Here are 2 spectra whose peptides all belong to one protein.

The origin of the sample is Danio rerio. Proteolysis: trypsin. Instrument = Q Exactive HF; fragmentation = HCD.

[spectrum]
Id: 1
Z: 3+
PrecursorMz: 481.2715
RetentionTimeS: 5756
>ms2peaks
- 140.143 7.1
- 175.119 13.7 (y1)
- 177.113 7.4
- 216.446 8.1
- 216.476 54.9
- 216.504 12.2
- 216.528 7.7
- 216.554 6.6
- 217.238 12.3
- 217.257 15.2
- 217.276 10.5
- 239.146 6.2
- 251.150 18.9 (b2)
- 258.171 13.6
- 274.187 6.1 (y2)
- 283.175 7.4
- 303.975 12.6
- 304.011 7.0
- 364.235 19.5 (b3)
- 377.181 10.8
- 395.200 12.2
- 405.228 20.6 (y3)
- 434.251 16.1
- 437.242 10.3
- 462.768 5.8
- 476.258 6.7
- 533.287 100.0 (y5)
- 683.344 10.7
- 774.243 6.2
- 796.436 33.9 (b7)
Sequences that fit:
  LHLIFDGIGAMVR (high)

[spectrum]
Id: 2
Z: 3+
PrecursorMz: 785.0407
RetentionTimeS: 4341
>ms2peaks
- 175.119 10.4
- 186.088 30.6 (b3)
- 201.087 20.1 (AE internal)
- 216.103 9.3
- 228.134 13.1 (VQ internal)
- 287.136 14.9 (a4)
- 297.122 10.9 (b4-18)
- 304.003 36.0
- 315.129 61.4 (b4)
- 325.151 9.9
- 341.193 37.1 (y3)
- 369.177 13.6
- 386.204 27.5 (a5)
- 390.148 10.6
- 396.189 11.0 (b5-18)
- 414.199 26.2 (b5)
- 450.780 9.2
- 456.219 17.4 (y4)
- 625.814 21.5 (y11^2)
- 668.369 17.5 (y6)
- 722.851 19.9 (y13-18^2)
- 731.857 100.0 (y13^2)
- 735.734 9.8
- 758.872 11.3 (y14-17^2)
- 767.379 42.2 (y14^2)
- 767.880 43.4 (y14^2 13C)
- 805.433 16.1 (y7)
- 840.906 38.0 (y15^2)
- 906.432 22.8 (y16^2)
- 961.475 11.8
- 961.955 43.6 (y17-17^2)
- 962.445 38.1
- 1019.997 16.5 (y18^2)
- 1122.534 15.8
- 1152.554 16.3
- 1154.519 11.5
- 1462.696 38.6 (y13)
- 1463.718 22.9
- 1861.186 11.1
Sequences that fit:
  GGAEVQMFAPDVSQMHVIDHGK (high)

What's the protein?
Glutamine amidotransferase-like class 1 domain-containing protein 3, mitochondrial (gatd3, F1QCN0).

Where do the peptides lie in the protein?
GGAEVQMFAPDVSQMHVIDHGK (67-88), LHLIFDGIGAMVR (242-254).

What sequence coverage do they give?
35 of 262 residues covered (13%).